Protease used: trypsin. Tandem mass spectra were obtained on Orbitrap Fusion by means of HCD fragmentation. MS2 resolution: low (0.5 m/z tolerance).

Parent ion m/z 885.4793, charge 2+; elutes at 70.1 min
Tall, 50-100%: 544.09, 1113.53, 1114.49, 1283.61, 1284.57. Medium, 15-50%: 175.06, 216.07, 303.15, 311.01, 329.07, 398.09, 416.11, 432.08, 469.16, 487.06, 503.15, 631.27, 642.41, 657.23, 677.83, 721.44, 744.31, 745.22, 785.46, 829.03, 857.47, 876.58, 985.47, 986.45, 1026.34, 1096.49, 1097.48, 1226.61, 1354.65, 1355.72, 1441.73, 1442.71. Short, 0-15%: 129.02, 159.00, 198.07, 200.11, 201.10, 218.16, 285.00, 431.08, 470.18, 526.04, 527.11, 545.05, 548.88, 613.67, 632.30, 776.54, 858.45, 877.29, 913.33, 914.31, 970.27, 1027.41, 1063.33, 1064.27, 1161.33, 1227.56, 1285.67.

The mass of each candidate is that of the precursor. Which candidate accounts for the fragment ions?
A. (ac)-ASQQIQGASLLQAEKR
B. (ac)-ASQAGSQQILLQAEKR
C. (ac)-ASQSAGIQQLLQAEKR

Which one? C, (ac)-ASQSAGIQQLLQAEKR. Matched b and y ions stand at 16 for A, 20 for B and 27 for C.

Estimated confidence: almost certain, 99%
Ions assigned: 175.06: y1 +R, 303.15: y2 +K, 432.08: y3 +E, 503.15: y4 +A, 631.27: y5 +Q, 744.31: y6 +L, 857.47: y7 +L, 985.47: y8 +Q, 1113.53: y9 +Q, 1226.61: y10 +I, 1283.61: y11 +G, 642.41: y11 2+, 1354.65: y12 +A, 677.83: y12 2+, 1441.73: y13 +S, 721.44: y13 2+, 829.03: y15 2+ +SQ, 201.10: b2 +(ac)-AS, 329.07: b3 +Q, 416.11: b4 +S, 487.06: b5 +A, 544.09: b6 +G, 657.23: b7 +I, 913.33: b9 +QQ, 1026.34: b10 +L, 1096.49: y9-NH3, 776.54: y14-H2O 2+, 311.01: b3-H2O, 398.09: b4-H2O, 469.16: b5-H2O, 526.04: b6-H2O, 527.11: b6-NH3, 785.46: y14 2+ or b8, 876.58: precursor-H2O 2+, 545.05: b6 iso1, 632.30: y5 iso1, 745.22: y6 iso1, 858.45: y7 iso1, 986.45: y8 iso1, 1027.41: b10 iso1, 1114.49: y9 iso1, 1227.56: y10 iso1, 1284.57: y11 iso1, 1355.72: y12 iso1, 1442.71: y13 iso1